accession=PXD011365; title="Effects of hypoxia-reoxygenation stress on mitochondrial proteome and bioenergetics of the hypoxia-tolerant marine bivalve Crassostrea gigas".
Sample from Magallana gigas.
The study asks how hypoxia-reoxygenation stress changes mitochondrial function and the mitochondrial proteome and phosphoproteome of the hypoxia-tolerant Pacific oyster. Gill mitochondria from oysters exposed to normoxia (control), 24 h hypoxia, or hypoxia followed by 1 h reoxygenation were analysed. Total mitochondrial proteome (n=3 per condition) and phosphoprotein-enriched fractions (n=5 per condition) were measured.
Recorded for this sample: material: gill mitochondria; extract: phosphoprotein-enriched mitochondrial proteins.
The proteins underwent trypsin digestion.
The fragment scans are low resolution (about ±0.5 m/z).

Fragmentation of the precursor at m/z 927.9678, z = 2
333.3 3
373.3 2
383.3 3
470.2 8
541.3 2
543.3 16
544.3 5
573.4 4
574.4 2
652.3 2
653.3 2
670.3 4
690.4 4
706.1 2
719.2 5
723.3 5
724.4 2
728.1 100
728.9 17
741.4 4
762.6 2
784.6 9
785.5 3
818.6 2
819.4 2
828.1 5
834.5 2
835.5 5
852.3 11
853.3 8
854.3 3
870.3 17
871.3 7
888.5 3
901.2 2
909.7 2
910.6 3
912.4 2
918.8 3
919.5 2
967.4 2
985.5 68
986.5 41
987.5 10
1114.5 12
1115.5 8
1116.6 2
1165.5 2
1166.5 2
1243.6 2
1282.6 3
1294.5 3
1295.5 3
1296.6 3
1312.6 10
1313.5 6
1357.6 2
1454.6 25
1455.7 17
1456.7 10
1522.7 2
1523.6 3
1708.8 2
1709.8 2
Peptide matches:
1. AESLPNEEPPTFPIWK [high, 99%]
Modified residues: none
Elemental formula: C87H127N19O26
Bonds covered: 12 of 15
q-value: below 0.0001
Order not fixed by the main ion series: A1-E2, P10-T11, P13-I14
Fragment assignments:
ion	m/z
y12 2+	728.1
y8	985.5
y8 13C	986.5
y12	1454.6
b8	870.3
y12 13C	1455.7
y4	543.3
y9	1114.5
b8-H2O	852.3
b12	1312.6
y13 2+	784.6
y9 13C	1115.5
a5	470.2
b12 13C	1313.5
y4 13C	544.3
b7-H2O	723.3
y14 2+	828.1
y11-H2O 2+	670.3
b7	741.4
y5	690.4
y7	888.5
b12-NH3	1295.5
b12-H2O	1294.5
y2	333.3
b4-H2O	383.3
b11	1165.5
y11	1357.6
b14	1522.7
b15 13C	1709.8
b15	1708.8
y10	1243.6